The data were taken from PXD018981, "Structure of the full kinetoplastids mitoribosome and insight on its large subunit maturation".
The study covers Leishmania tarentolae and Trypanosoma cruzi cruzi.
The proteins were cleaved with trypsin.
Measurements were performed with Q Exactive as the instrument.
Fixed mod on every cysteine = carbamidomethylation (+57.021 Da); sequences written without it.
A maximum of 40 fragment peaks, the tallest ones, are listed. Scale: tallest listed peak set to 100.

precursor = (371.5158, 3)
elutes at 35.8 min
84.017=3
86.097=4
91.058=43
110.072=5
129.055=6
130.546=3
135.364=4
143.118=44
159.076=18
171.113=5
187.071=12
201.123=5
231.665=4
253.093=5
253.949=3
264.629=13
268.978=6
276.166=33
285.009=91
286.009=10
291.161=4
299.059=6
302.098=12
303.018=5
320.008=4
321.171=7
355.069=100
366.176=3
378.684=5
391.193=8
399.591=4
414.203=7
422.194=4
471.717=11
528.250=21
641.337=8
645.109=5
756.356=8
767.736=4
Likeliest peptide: AVDADLHDTR
Confidence: 99%
Close rivals: none in contention
Mods: none; Theoretical neutral mass: 1111.5258 Da; Error: -0.2 ppm; Intensity explained: 36%; Order not fixed by the main ion series: A1-V2, T9-R10
Assigned peaks: 143.118 a2, 276.166 y2, 528.250 y4, 264.629 y4^2, 302.098 int(DAD), 471.717 y8^2, 391.193 y3, 641.337 y5, 756.356 y6, 321.171 y5^2, 414.203 y7^2, 171.113 b2, 110.072 immonium H, 378.684 y6^2, 86.097 immonium L/I, 366.176 int(DLH)